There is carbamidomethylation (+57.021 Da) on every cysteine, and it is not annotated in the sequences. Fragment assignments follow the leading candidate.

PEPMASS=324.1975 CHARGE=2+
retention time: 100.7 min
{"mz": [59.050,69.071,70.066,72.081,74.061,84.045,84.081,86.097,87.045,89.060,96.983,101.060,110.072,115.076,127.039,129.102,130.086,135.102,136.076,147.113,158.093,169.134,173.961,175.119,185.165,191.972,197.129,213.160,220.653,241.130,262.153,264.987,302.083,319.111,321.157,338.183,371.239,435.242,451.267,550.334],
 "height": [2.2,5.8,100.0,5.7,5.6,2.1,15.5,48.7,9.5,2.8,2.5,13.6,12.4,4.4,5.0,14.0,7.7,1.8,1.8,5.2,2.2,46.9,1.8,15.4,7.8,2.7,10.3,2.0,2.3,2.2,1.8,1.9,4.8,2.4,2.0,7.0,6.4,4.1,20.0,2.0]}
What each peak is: no ion series assigned
Candidate sequences: no peptide assigned

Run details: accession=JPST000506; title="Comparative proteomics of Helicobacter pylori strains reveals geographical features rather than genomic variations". Sample conditions: organism: Helicobacter pylori. Enzyme: trypsin.